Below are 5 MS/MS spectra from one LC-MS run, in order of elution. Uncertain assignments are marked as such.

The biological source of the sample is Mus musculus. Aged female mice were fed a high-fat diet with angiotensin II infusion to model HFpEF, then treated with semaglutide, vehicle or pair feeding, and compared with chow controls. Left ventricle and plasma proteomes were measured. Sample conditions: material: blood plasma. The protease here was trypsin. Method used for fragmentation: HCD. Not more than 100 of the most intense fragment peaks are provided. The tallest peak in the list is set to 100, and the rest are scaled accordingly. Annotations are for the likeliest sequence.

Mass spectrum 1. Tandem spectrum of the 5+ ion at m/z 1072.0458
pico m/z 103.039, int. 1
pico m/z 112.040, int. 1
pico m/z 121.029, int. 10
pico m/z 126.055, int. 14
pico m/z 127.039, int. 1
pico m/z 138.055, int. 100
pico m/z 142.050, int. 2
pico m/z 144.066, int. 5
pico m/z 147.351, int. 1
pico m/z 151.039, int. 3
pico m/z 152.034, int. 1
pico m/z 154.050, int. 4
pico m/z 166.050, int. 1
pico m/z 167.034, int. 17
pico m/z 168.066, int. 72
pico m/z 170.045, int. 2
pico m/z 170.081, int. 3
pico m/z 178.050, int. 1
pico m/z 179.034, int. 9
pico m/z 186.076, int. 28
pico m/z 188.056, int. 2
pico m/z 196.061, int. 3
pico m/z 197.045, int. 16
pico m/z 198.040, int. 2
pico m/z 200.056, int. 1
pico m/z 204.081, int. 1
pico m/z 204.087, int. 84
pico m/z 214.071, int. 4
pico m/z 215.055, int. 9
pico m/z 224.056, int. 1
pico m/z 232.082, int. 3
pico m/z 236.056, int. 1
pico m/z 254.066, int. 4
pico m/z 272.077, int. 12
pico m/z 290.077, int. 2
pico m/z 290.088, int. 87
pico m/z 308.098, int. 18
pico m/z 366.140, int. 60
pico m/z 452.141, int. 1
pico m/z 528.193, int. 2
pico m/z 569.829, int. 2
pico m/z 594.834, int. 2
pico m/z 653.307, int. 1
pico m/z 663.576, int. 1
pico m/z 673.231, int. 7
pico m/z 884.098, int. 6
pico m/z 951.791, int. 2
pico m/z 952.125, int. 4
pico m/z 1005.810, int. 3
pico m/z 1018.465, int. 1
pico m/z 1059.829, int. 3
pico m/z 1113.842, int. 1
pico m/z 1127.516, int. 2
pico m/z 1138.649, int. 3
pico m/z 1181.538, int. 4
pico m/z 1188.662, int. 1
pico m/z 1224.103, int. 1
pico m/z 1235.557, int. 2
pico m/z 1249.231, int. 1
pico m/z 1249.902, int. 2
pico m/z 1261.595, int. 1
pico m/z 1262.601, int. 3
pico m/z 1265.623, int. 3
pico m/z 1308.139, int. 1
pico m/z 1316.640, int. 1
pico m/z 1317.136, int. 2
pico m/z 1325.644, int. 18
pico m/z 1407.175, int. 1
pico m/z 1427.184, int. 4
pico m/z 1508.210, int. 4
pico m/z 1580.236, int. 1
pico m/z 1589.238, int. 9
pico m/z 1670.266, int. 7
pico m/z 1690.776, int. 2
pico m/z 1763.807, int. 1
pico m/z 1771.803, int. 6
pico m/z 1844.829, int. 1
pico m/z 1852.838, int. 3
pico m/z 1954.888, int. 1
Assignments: none made
Proposed peptide: unknown

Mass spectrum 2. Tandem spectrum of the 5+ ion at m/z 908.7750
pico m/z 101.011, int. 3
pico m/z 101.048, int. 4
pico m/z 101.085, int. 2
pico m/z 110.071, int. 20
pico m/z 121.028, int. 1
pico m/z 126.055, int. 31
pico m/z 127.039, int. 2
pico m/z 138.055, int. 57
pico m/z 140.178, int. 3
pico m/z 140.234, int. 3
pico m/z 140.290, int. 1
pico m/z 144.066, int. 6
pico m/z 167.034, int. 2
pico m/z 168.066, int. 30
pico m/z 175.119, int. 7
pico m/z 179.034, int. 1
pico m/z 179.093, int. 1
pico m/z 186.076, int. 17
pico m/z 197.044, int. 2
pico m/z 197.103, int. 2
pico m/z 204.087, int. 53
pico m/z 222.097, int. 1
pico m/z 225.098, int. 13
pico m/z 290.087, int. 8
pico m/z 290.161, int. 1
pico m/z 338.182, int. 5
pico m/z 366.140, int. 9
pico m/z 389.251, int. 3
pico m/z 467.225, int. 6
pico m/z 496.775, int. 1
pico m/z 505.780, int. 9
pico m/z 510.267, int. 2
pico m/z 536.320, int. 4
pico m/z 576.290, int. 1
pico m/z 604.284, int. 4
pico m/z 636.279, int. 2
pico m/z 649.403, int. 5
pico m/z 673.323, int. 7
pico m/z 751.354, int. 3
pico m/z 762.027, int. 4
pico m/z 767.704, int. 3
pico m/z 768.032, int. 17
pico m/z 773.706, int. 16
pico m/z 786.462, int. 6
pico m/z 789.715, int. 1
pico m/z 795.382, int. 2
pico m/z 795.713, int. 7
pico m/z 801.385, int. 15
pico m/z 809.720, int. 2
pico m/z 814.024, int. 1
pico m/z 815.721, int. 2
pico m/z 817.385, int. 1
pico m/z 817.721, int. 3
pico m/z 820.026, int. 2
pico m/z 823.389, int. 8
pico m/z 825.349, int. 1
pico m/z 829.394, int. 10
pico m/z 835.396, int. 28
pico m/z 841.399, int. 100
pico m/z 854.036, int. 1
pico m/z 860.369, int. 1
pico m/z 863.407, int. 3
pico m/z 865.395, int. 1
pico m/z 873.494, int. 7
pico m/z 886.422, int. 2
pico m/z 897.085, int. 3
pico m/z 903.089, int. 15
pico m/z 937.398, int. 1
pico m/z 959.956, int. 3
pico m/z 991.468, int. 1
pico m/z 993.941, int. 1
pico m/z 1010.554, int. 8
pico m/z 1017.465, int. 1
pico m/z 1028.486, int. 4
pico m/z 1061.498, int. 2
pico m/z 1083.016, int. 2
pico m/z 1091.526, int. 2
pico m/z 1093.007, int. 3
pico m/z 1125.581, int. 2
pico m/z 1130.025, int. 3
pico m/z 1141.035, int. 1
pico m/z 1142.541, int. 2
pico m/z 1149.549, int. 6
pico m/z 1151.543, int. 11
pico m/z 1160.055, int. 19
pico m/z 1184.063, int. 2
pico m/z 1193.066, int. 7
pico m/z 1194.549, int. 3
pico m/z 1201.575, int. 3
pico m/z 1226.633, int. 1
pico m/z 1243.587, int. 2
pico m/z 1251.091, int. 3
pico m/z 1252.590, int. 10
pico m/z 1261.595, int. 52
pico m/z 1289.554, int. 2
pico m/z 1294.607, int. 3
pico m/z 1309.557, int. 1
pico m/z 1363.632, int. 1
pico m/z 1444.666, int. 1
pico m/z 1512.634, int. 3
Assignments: 110.07 [imm(H)], 138.06 [HexNAc fragment oxonium], 144.07 [HexNAc fragment oxonium], 168.07 [HexNAc-2H2O oxonium], 175.12 [y(1)], 186.08 [HexNAc-H2O oxonium], 197.10 [a(2)], 204.09 [HexNAc oxonium], 225.10 [b(2)], 290.09 [NeuGc-H2O oxonium], 338.18 [b(3)], 366.14 [HexHexNAc oxonium], 389.25 [y(3)], 467.23 [b(4)], 496.78 [y(8)-18^2], 505.78 [y(8)^2], 536.32 [y(4)], 576.29 [a(5)], 604.28 [b(5)], 649.40 [y(5)], 751.35 [b(6)], 773.71 [Y0^3], 786.46 [y(6)], 841.40 [Y1^3], 865.40 [b(7)], 873.49 [y(7)], 991.47 [y(16)^2], 1010.55 [y(8)], 1083.02 [y(18)-17^2], 1091.53 [y(18)^2], 1125.58 [y(9)], 1160.06 [Y0^2], 1226.63 [y(10)], 1261.60 [Y1^2], 1309.56 [b(11)]
Proposed peptide: HSIEHFNNNTDHSHLFTLR with an N-glycan of about 2221 Da, composition not settled
Reliability: 0.90
Next best: nothing close

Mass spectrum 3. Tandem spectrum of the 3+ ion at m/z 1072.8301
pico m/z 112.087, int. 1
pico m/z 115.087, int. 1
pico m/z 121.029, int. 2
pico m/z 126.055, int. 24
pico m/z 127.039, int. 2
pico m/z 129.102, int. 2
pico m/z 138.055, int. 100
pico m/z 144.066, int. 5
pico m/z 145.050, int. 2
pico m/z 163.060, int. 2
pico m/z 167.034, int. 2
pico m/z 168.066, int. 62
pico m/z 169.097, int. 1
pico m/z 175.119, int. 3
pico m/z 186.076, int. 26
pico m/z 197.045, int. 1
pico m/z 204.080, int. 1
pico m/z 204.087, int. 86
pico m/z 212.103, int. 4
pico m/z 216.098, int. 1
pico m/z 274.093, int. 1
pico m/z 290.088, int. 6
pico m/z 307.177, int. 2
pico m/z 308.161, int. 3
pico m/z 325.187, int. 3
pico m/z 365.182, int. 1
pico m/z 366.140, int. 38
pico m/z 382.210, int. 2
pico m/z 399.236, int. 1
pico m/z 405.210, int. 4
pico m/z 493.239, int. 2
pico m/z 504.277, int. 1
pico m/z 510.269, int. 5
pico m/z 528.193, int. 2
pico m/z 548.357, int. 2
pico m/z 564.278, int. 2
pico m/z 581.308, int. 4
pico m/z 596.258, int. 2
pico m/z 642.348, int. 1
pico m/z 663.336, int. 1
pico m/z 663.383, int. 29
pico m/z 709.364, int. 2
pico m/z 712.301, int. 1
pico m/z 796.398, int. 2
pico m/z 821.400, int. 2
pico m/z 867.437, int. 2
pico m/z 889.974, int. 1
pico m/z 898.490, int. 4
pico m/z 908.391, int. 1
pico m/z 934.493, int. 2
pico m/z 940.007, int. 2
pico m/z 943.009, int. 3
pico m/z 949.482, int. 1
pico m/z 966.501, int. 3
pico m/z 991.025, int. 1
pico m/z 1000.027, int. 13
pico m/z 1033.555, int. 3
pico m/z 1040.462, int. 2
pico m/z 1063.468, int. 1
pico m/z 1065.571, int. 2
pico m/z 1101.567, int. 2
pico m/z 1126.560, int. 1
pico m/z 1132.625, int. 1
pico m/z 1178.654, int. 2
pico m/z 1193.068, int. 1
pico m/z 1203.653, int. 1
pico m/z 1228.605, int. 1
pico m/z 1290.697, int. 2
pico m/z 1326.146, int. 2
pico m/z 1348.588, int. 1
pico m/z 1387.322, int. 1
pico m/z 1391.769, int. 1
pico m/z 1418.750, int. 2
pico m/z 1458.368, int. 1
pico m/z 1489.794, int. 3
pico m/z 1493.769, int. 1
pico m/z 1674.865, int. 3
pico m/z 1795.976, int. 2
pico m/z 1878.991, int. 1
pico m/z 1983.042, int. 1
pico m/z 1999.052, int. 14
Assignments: 112.09 [imm(R-17)], 138.06 [HexNAc fragment oxonium], 144.07 [HexNAc fragment oxonium], 168.07 [HexNAc-2H2O oxonium], 175.12 [y(1)], 186.08 [HexNAc-H2O oxonium], 204.09 [HexNAc oxonium], 212.10 [b(2)], 216.10 [QS internal], 307.18 [b(3)-18], 308.16 [b(3)-17], 325.19 [b(3)], 365.18 [b(4)-17], 366.14 [HexHexNAc oxonium], 382.21 [b(4)], 405.21 [y(3)], 493.24 [b(5)-17], 504.28 [y(4)], 510.27 [b(5)], 528.19 [Hex2HexNAc oxonium], 564.28 [b(6)-17], 581.31 [b(6)], 709.36 [b(7)], 796.40 [b(8)], 867.44 [b(9)], 898.49 [Y0^2], 949.48 [b(10)-17], 966.50 [b(10)], 1000.03 [Y1^2], 1065.57 [b(11)], 1101.57 [Y2^2], 1178.65 [b(12)], 1391.77 [b(14)], 1795.98 [Y0], 1999.05 [Y1]
Proposed peptide: NPLGQAQSAVVIN(HexNAc3Hex5)VTER with an M+1 precursor
Reliability: 0.90
Next best: nothing close
Matched intensity: 76%

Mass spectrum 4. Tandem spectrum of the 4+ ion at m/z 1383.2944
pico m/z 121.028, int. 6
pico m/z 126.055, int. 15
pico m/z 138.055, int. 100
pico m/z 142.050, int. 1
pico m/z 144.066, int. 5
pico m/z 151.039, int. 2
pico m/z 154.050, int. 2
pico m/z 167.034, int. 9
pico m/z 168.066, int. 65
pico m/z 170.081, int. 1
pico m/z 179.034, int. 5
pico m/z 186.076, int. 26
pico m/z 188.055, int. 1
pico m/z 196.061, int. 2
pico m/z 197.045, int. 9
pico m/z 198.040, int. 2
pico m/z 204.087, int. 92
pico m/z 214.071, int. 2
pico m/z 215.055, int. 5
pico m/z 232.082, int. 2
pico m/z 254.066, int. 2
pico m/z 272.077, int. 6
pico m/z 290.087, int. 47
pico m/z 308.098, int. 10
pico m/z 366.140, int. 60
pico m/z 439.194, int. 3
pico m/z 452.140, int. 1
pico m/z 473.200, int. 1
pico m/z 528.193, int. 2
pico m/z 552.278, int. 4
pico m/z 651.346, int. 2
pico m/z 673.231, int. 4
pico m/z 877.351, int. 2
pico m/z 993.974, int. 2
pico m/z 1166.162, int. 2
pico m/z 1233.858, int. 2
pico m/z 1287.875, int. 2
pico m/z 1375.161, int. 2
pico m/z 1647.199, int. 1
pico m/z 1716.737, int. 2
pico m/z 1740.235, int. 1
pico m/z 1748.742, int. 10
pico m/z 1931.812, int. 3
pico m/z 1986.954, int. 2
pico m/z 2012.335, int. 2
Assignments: none made
Proposed peptide: not identified

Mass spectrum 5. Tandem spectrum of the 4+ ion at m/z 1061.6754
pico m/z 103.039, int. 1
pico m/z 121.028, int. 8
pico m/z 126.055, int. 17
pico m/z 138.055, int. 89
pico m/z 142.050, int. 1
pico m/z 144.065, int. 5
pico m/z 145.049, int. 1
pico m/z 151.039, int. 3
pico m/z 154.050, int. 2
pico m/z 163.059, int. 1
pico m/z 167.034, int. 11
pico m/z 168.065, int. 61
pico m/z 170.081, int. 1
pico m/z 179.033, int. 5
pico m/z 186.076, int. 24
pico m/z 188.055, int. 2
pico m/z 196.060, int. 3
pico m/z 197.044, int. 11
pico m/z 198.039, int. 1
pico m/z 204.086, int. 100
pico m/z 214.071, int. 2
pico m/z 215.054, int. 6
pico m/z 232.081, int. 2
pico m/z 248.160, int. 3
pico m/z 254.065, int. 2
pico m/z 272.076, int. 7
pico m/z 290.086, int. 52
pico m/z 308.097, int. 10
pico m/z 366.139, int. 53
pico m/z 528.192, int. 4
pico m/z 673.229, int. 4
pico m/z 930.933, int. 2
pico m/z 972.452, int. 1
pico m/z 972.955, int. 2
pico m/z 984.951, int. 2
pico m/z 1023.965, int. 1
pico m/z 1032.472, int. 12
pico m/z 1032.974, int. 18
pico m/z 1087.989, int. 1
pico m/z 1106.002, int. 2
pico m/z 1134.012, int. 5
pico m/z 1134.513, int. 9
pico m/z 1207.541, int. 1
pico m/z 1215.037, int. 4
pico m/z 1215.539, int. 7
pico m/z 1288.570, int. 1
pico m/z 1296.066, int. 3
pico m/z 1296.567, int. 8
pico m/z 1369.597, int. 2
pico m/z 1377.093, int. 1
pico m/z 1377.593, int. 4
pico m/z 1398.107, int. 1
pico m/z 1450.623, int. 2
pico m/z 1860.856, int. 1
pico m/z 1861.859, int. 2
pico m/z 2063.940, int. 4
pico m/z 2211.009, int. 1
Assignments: none made
Proposed peptide: no confident match